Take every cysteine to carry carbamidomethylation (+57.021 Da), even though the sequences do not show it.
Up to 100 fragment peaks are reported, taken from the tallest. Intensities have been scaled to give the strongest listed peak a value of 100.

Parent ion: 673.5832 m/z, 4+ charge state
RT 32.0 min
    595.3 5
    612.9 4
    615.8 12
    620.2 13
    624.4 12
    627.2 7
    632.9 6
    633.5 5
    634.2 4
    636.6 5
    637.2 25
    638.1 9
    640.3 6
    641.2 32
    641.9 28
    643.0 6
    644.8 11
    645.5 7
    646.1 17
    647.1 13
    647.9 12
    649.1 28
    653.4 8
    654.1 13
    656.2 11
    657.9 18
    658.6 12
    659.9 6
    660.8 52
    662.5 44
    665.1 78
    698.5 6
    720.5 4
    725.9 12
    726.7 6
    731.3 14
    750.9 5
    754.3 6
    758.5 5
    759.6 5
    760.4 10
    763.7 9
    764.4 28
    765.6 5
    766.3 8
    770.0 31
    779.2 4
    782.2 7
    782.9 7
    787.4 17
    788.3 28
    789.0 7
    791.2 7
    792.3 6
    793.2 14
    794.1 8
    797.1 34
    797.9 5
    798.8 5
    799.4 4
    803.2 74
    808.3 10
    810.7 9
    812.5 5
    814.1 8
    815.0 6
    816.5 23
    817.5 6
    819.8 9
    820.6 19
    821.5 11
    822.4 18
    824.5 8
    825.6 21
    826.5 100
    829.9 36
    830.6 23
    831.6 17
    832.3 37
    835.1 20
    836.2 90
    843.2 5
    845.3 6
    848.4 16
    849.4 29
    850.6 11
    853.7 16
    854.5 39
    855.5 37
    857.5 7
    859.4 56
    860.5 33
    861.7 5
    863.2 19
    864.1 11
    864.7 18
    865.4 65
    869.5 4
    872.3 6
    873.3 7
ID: unidentified

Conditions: The protease used was trypsin. How were the spectra acquired? On LTQ Orbitrap, using CID. Fragment masses are of low resolution, good to about 0.5 m/z.